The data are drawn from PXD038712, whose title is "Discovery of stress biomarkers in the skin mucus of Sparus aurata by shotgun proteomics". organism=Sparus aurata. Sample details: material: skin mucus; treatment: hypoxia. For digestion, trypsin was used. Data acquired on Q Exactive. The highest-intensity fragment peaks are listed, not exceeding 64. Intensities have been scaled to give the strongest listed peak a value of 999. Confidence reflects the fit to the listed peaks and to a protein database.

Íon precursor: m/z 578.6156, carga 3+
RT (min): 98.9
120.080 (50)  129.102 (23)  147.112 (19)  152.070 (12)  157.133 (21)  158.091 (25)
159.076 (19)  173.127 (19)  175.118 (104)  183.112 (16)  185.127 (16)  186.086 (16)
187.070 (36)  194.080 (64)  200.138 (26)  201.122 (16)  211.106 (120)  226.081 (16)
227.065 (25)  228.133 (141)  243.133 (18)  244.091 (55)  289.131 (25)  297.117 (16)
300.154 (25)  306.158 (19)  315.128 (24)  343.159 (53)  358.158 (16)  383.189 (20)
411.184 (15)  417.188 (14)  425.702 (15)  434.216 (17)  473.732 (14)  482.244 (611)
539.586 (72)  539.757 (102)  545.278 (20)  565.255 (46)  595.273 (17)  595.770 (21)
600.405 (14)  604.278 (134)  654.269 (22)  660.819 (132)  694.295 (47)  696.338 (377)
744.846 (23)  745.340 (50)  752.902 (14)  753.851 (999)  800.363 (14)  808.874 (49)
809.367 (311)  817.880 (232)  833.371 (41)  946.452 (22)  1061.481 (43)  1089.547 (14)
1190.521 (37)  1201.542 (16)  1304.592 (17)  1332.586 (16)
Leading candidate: VQDALEDLREMQMR, probability 0.99
Share of listed intensity explained: 88%
Backbone bonds with an ion: 13 of 13
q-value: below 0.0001
Protein: Neoverrucotoxin subunit beta-like (LOC115571480, A0A671Y352)
Precursor neutral mass: 1732.825 Da
Residues whose order the peaks leave open: none
Fragment annotation: y(12)++ at 753.851; y(7)++ at 482.244; y(11)++ at 696.338; y(13)-NH3++ at 809.367; y(13)++ at 817.880; b(2) at 228.133; y(9)++ at 604.278; y(10)++ at 660.819; b(2)-NH3 at 211.106; y(1) at 175.118; y(8)++ at 539.757; internal QD at 244.091; b(3) at 343.159; y(12)-NH3++ at 745.340; y(13)-H2O++ at 808.874; y(5) at 694.295; y(4) at 565.255; y(8)-NH3 at 1061.481; y(6)-NH3 at 833.371; y(9)-NH3 at 1190.521; internal DA at 187.070; a(2) at 200.138; y(2)-NH3 at 289.131; internal DAL at 300.154; y(1)-NH3 at 158.091; internal QDA at 315.128; y(12)-H2O++ at 744.846; y(7)-NH3 at 946.452; y(9)-NH3++ at 595.770; internal AL-CO at 157.133; internal DA-CO at 159.076; y(2) at 306.158; internal LE at 243.133; y(9)-H2O++ at 595.273; y(3) at 434.216; internal AL at 185.127; internal LED at 358.158; y(6)++ at 425.702; y(3)-NH3 at 417.188; y(7)-NH3++ at 473.732